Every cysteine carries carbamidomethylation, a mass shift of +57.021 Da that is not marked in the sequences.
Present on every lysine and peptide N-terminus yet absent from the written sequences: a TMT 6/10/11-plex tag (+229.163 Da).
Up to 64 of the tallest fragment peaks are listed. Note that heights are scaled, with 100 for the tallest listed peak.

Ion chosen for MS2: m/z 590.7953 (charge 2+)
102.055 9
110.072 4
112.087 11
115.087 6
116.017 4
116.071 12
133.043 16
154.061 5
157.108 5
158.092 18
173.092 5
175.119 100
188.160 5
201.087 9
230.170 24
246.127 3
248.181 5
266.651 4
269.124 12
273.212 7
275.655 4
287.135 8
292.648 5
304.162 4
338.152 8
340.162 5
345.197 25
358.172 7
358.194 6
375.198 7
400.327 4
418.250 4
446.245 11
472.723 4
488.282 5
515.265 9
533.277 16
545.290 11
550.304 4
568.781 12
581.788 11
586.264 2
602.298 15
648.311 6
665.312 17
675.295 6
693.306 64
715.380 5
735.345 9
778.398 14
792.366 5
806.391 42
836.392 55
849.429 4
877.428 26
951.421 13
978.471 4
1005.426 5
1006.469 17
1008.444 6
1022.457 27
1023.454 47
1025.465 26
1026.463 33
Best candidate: DTSCLAER, 99%
Modifications: only the fixed ones
Chemical formula: C44[13C]4H82N13[15N]O18S
Calculated monoisotopic mass: 1179.5757 Da
Intensity explained: 64%
Cleavages seen: 7 of 7
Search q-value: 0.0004
Residues the ladder does not order: none
Labelled peaks:
y1: 175.119
b4: 693.306
y7: 836.392
b5: 806.391
b6: 877.428
b1: 345.197
intact tag: 230.170
y1-NH3: 158.092
a4: 665.312
b7: 1006.469
imm. C(cam): 133.043
b3: 533.277
a5: 778.398
precursor-H2O++: 581.788
imm. R-NH3: 112.087
b2: 446.245
y6: 735.345
internal-AE: 201.087
imm. E: 102.055
b3-H2O: 515.265
y2-NH3: 287.135
y3-NH3: 358.172
y3: 375.198
y5: 648.311
b4-H2O: 675.295
internal-AE-CO: 173.092
y4: 488.282
y1-H2O: 157.108
a7: 978.471
y2: 304.162
a2: 418.250
a6: 849.429

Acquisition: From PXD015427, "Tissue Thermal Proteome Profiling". Species of origin: Rattus norvegicus. The peptides result from digestion with trypsin. Peptides were fragmented with HCD and the spectra were recorded on Q Exactive.